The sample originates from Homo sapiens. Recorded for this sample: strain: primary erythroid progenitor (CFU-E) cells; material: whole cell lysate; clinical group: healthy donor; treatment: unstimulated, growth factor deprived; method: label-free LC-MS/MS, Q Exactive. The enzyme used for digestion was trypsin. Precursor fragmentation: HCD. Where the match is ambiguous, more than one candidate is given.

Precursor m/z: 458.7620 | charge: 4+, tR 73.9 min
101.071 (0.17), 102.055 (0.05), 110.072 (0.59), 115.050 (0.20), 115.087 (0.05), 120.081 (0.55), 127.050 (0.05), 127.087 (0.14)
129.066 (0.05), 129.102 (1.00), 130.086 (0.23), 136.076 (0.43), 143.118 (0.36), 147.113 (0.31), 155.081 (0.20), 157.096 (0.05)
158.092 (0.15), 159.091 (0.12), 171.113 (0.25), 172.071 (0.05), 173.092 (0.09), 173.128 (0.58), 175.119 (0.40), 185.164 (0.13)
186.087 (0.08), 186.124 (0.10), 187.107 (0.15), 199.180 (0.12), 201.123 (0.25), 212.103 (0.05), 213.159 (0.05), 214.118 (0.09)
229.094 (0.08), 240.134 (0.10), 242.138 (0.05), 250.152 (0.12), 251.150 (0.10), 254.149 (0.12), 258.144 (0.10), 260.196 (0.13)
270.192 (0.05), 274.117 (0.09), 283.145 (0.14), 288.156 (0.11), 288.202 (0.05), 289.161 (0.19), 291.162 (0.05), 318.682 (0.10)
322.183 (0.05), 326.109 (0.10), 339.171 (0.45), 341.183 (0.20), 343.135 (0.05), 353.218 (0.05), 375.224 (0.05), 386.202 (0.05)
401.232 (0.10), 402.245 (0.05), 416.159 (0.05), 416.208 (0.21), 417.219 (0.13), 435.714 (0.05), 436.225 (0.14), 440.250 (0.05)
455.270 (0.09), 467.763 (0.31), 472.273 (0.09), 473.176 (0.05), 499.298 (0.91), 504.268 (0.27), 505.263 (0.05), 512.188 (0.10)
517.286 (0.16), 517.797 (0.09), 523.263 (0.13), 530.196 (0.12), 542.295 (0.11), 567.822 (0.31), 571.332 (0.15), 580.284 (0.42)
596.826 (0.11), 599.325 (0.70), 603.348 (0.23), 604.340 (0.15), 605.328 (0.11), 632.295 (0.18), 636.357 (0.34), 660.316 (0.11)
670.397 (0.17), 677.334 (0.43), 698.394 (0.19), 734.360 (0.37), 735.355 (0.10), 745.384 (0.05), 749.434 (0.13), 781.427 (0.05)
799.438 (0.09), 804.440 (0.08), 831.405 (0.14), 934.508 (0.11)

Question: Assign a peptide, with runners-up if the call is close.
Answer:
1. RLQGSGVTVNALHPGVAR | 99%

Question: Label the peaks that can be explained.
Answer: 175.119 -> y1 +R, 402.245 -> y4 +GVA, 499.298 -> y5 +P, 250.152 -> y5 2+, 636.357 -> y6 +H, 318.682 -> y6 2+, 749.434 -> y7 +L, 375.224 -> y7 2+, 467.763 -> y9 2+ +NA, 567.822 -> y11 2+ +TV, 270.192 -> b2 +RL, 455.270 -> b4 +QG, 599.325 -> b6 +SG, 698.394 -> b7 +V, 799.438 -> b8 +T, 158.092 -> y1-NH3, 127.087 -> b2-NH3 2+, 291.162 -> b6-H2O 2+, 341.183 -> b7-NH3 2+, 781.427 -> b8-H2O, 571.332 -> a6, 670.397 -> a7, 240.134 -> int GVT-H2O, 254.149 -> int PGV, 258.144 -> int GVT, 386.202 -> int LQGS, 101.071 -> imm(Q), 110.072 -> imm(H)